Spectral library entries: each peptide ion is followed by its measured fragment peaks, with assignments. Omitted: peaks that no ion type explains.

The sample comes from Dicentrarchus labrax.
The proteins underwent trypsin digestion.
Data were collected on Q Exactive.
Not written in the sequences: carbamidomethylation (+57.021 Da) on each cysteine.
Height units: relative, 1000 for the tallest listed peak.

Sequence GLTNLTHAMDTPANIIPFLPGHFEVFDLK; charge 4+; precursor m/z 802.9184
228.135,117 "internal NL"
245.129,756 "internal PF"
260.197,354 "y2"
272.161,39 "b3"
283.140,429 "internal PAN"
292.141,60 "internal PGH"
299.172,45 "internal ANI"
341.219,37 "internal NII"
358.213,370 "internal IPF"
375.224,46 "y3"
384.188,38 "internal TPAN"
396.225,188 "internal PANI"
439.209,40 "internal PGHF"
455.171,36 "internal HAMD"
471.296,56 "internal IIPF"
509.309,68 "internal PANII"
522.293,65 "y4"
568.252,76 "internal PGHFE"
578.277,45 "b11++"
594.807,205 "y10++"
621.360,77 "y5"
649.351,41 "internal PFLPGH"
651.349,143 "y11++"
667.321,109 "internal PGHFEV"
710.341,61 "b14-H2O++"
737.394,61 "b7"
750.405,64 "y6"
773.410,348 "y13++"
775.887,121 "b15++"
808.432,130 "b8"
829.952,89 "y14++"
897.472,109 "y7"
939.476,92 "b9"
1034.536,63 "y8"
1054.500,214 "b10"
1091.554,82 "y9"
1137.536,214 "b11-H2O"
1155.548,395 "b11"
1170.596,59 "y10-H2O"
1188.607,1000 "y10"
1301.693,81 "y11"
1323.641,83 "b13"
1437.682,130 "b14"
1448.759,47 "y12"
1545.813,271 "y13"
1550.763,45 "b15"
Match probability: 99%

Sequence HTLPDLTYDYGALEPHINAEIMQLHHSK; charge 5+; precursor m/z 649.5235
223.155,105 "internal HI-CO"
225.098,81 "internal HS"
234.145,132 "y2"
235.119,497 "internal PH"
239.114,581 "b2"
242.150,161 "internal QL"
243.134,170 "internal LE"
251.102,1000 "internal YD-CO"
251.150,141 "internal HI"
275.124,106 "internal HH"
279.097,561 "internal YD"
292.129,188 "internal YGA"
326.171,107 "internal LPD"
334.187,89 "b3-H2O"
336.118,323 "internal DYG"
352.198,404 "b3"
353.195,137 "y3-H2O"
371.206,265 "y3"
380.145,174 "internal TYD"
380.702,200 "b7-H2O++"
389.707,117 "b7++"
427.219,77 "internal TLPD"
508.262,279 "y4"
546.267,244 "b5-H2O"
564.277,781 "b5"
621.346,179 "y5"
659.348,189 "b6-H2O"
662.325,140 "internal PHINAE"
677.362,519 "b6"
749.404,126 "y6"
760.397,779 "b7-H2O"
778.409,365 "b7"
827.926,638 "y14++"
828.429,730 "y14++ 13C"
880.445,286 "y7"
883.443,134 "y15-H2O++"
948.982,130 "y16++"
993.531,185 "y8"
1013.021,230 "y18++"
1056.497,288 "b9"
1193.609,93 "y10"
1307.654,257 "y11"
1420.736,140 "y12"
Match probability: 99%